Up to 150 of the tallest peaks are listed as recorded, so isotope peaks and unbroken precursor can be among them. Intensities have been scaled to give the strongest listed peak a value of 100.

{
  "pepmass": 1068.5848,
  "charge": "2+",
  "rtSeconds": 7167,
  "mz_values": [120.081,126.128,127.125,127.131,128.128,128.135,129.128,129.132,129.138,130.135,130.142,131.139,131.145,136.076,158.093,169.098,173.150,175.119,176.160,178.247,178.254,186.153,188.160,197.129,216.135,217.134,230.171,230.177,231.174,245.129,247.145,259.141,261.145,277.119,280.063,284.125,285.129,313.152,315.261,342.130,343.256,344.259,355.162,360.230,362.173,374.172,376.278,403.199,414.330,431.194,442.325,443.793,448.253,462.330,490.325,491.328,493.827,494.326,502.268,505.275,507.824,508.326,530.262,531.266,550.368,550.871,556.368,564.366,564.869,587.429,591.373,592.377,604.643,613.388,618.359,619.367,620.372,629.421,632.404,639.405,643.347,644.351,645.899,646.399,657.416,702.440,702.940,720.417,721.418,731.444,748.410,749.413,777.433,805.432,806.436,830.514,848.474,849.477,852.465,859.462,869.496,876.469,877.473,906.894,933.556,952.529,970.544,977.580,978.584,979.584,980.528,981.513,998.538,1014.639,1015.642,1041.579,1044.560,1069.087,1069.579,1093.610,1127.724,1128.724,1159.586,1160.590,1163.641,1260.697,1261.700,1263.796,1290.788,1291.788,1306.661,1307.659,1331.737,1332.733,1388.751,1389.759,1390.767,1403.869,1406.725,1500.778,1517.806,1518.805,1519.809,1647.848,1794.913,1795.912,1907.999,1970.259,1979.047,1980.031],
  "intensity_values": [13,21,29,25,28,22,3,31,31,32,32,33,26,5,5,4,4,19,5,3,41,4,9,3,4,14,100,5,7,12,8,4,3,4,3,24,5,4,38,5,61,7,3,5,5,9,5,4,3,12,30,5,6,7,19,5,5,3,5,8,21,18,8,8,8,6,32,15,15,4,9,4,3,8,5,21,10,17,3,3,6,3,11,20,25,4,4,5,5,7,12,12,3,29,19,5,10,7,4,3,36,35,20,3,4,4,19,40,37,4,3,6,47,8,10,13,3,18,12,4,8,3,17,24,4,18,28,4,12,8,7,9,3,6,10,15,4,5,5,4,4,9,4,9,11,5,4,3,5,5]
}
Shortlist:
* [TMT6plex]-LFEEGAPADFVLIGATTR, probability 0.99
PTMs: a TMT 6/10/11-plex tag on the N-terminus | Elemental formula: C95[13C]4H155N22[15N]O29 | Monoisotopic mass: 2135.1466 Da | Intensity explained: 59% | Cleavages seen: 15 of 17 | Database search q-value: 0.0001 | Source protein: endopeptidase La (Dhaf_4930, B8G0I8) | Residues: 357-374 | Taxon: Desulfitobacterium hafniense
Fragment assignments:
imm F: 120.08
reporter ion: 126.13
reporter ion: 127.13
reporter ion: 127.13
reporter ion: 128.13
reporter ion: 128.14
reporter ion: 129.13
reporter ion: 129.13
reporter ion: 129.14
reporter ion: 130.14
reporter ion: 130.14
reporter ion: 131.14
reporter ion: 131.15
y1-17: 158.09
y1: 175.12
tag ion: 230.17
tag ion iso1: 231.17
y2-17: 259.14
int. PAD: 284.13
int. PAD iso1: 285.13
a1: 315.26
b1: 343.26
b1 iso1: 344.26
int. EGAP: 355.16
int. FVL: 360.23
int. DFV: 362.17
int. PADF: 431.19
y4: 448.25
a2: 462.33
b2: 490.33
b2 iso1: 491.33
y5: 505.28
int. PADFV: 530.26
a3: 591.37
a3 iso1: 592.38
y6: 618.36
b3: 619.37
b3 iso1: 620.37
int. PADFVL: 643.35
int. PADFVL iso1: 644.35
a4: 720.42
y7: 731.44
b4: 748.41
a5: 777.43
b5: 805.43
b5 iso1: 806.44
y8: 830.51
a6: 848.47
a6 iso1: 849.48
b6: 876.47
b6 iso1: 877.47
y9: 977.58
y9 iso1: 978.58
y9 iso2: 979.58
b8: 1044.56
b9: 1159.59
b9 iso1: 1160.59
y11: 1163.64
y12: 1260.70
b10: 1306.66
b10 iso1: 1307.66
y13: 1331.74
y14: 1388.75
y14 iso1: 1389.76
y14 iso2: 1390.77
y15: 1517.81
b12: 1518.81
b12 iso1: 1519.81

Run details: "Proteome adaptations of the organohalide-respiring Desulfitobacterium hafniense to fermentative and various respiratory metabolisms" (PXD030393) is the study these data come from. The sample material stems from Desulfitobacterium hafniense DCB-2. Sample details: strain: DCB-2; material: cells; extract: OFF-Gel peptide fraction; fraction: 01. Protease for the digest: trypsin. Spectra were acquired by HCD fragmentation; the instrument was Orbitrap Fusion Lumos.